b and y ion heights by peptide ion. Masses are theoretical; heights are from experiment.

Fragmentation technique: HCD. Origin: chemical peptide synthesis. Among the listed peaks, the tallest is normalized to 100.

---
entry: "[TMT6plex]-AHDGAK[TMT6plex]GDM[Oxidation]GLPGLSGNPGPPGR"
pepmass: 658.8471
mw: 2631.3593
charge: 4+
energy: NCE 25
mz_array: [213.63,290.66,329.19,347.69,404.22,419.71,426.25,453.24,472.24,483.27,509.94,519.81,542.29,553.29,561.30,580.32,598.99,605.83,628.00,647.01,679.35,685.02,694.36,707.86,717.37,736.38,751.38,764.40,838.42,841.44,897.98,941.50,951.50,970.01,1008.52,1027.03,1104.07,1105.57]
intensity_array: [4,30,1,3,2,2,9,3,28,7,70,2,3,66,15,42,14,6,9,5,3,28,5,7,2,3,13,100,18,7,8,3,2,5,5,22,2,47]
annotation: ["y4^2","y6^2","y3","y7^2","b8^3","y9^2","y4","b9^3","b10^3","y5","b11^3","b6^2","b12^3","b3","b13^3","y6","b14^3","b8^2","b15^3","b16^3","b9^2","b17^3","y7","b10^2","b18^3","b19^3","y8","b11^2","y9","b13^2","b14^2","b15^2","y10","b16^2","y11","b17^2","b19^2","y12"]

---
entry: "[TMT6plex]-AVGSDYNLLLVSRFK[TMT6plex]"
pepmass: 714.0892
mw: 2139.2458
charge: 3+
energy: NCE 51
mz_array: [301.21,376.28,383.74,400.28,433.28,457.30,523.34,544.33,659.36,679.45,766.48,822.42,865.55,936.46,978.63,1049.55,1091.71,1204.80]
intensity_array: [93,35,1,32,1,17,23,12,100,1,3,17,2,27,4,4,3,1]
annotation: ["b1","y1","y4^2","b2","y5^2","b3","y2","b4","b5","y3","y4","b6","y5","b7","y6","b8","y7","y8"]

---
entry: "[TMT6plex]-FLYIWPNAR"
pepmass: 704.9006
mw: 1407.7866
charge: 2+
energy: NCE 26
mz_array: [175.12,229.13,246.16,377.24,457.25,490.32,643.33,653.39,756.42,766.47,919.48,952.55,1032.56,1163.65,1234.68]
intensity_array: [38,5,7,81,37,70,54,60,44,100,73,85,76,13,18]
annotation: ["y1","y4^2","y2","b1","y4","b2","y5","b3","y6","b4","y7","b5","y8","b7","b8"]

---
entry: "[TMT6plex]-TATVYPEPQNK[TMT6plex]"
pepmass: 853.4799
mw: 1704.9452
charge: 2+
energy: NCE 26
mz_array: [331.22,376.28,402.26,490.32,503.30,552.80,602.37,618.38,715.43,765.43,844.47,862.49,941.53,991.53,1104.59,1203.66,1216.64,1304.70,1330.68,1375.74]
intensity_array: [13,12,18,10,25,4,64,2,66,89,62,2,100,37,58,13,3,10,7,11]
annotation: ["b1","y1","b2","y2","b3","y7^2","b4","y3","y4","b5","y5","b6","y6","b7","y7","y8","b9","y9","b10","y10"]

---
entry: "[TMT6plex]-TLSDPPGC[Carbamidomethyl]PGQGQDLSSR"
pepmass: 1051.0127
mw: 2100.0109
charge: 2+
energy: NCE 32
mz_array: [175.12,331.22,349.18,444.30,462.27,531.33,646.36,728.34,743.41,762.37,1044.51,1057.52,1261.56,1358.61,1455.66]
intensity_array: [2,7,1,5,10,5,100,6,2,2,5,2,4,1,23]
annotation: ["y1","b1","y3","b2","y4","b3","b4","y14^2","b5","y7","y10","b8","y12","y13","y14"]

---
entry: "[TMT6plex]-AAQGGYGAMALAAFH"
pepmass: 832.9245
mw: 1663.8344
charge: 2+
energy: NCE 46
mz_array: [156.08,301.21,303.15,372.24,374.18,445.22,500.30,557.32,614.35,777.41,834.43,888.44,905.47,1036.51,1107.55,1220.63]
intensity_array: [100,23,12,19,3,1,19,10,40,13,38,2,47,13,8,2]
annotation: ["y1","b1","y2","b2","y3","y4","b3","b4","b5","b6","b7","y9","b8","b9","b10","b11"]

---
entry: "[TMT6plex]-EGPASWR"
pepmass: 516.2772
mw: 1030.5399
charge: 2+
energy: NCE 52
mz_array: [175.12,359.21,361.20,416.23,448.23,513.29,519.27,584.32,616.32,671.36,673.34]
intensity_array: [100,49,10,91,5,19,5,30,3,9,20]
annotation: ["y1","b1","y2","b2","y3","b3","y4","b4","y5","b5","y6"]

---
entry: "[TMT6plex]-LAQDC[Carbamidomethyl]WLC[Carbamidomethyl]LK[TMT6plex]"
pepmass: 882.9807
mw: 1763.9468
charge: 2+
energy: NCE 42
mz_array: [343.25,376.28,414.29,489.36,542.35,649.39,657.38,762.47,817.41,948.55,1003.49,1108.58,1116.57,1223.61,1276.60,1422.71]
intensity_array: [100,67,52,26,20,32,55,16,27,5,14,6,8,2,3,1]
annotation: ["b1","y1","b2","y2","b3","y3","b4","y4","b5","y5","b6","y6","b7","y7","b8","y9"]